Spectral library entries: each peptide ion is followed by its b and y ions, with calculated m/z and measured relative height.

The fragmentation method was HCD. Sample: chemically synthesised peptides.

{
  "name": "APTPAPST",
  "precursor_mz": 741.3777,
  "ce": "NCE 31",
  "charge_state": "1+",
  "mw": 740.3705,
  "ms2": [[169.10, 17, "b2"], [207.10, 5, "y2"], [270.14, 16, "b3"], [304.15, 100, "y3"], [367.20, 6, "b4"], [438.23, 30, "b5"], [472.24, 56, "y5"], [573.29, 8, "y6"]]
}

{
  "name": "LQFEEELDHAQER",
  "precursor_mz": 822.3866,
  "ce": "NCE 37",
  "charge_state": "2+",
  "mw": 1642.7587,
  "ms2": [[175.12, 15, "y1"], [242.15, 55, "b2"], [304.16, 6, "y2"], [378.18, 2, "y6++"], [389.22, 7, "b3"], [432.22, 10, "y3"], [434.72, 3, "y7++"], [499.24, 1, "y8++"], [503.26, 22, "y4"], [518.26, 1, "b4"], [563.76, 5, "y9++"], [628.28, 3, "y10++"], [640.32, 100, "y5"], [701.82, 5, "y11++"], [755.34, 27, "y6"], [868.43, 21, "y7"], [997.47, 21, "y8"], [1126.51, 24, "y9"], [1255.55, 20, "y10"], [1402.62, 32, "y11"]]
}

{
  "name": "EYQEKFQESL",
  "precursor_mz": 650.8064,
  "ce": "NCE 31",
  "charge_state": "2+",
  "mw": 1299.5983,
  "ms2": [[132.10, 52, "y1"], [219.13, 100, "y2"], [421.17, 15, "b3"], [751.40, 28, "y6"], [825.38, 19, "b6"], [880.44, 29, "y7"], [953.44, 21, "b7"], [1008.50, 21, "y8"], [1082.48, 19, "b8"]]
}

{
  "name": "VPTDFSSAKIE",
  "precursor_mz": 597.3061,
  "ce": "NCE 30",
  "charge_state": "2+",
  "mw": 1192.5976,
  "ms2": [[148.06, 8, "y1"], [197.13, 17, "b2"], [261.14, 21, "y2"], [298.18, 4, "b3"], [389.24, 8, "y3"], [413.20, 6, "b4"], [460.28, 5, "y4"], [467.24, 5, "b9++"], [523.78, 8, "b10++"], [547.31, 6, "y5"], [547.77, 100, "y10++"], [634.34, 16, "y6"], [781.41, 14, "y7"], [805.37, 10, "b8"], [896.44, 14, "y8"], [933.47, 14, "b9"], [997.48, 26, "y9"], [1094.54, 10, "y10"]]
}

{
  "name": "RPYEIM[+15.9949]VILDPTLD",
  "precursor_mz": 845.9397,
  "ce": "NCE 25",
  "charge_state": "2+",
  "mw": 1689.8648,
  "ms2": [[247.13, 27, "y2"], [445.23, 100, "y4"], [453.23, 11, "b7++"], [509.77, 15, "b8++"], [560.26, 22, "y5"], [566.32, 11, "b9++"], [623.83, 35, "b10++"], [672.36, 10, "b11++"], [673.34, 11, "y6"], [722.88, 13, "b12++"], [786.42, 9, "y7"], [806.39, 9, "b6"], [905.45, 14, "b7"], [1018.54, 29, "b8"], [1131.62, 52, "b9"], [1246.65, 100, "b10"], [1444.75, 14, "b12"]]
}

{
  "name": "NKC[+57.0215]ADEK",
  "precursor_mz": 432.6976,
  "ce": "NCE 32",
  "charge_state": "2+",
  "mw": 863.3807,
  "ms2": [[147.11, 42, "y1"], [243.15, 17, "b2"], [276.16, 75, "y2"], [375.68, 18, "y6++"], [391.18, 16, "y3"], [403.18, 12, "b3"], [462.22, 19, "y4"], [589.24, 25, "b5"], [622.25, 100, "y5"]]
}

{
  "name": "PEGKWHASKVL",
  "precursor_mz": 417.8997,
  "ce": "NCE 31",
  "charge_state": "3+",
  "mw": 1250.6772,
  "ms2": [[132.10, 100, "y1"], [227.10, 68, "b2"], [231.17, 39, "y2"], [284.12, 11, "b3"], [327.70, 13, "y6++"], [359.27, 7, "y3"], [368.18, 29, "b6++"], [403.70, 13, "b7++"], [412.22, 23, "b4"], [446.30, 13, "y4"], [484.79, 9, "y8++"], [511.26, 71, "b9++"], [513.30, 48, "y9++"], [517.33, 23, "y5"], [560.80, 34, "b10++"], [577.82, 51, "y10++"], [598.30, 18, "b5"], [654.39, 24, "y6"], [735.36, 9, "b6"], [806.39, 18, "b7"], [840.47, 11, "y7"], [893.43, 10, "b8"]]
}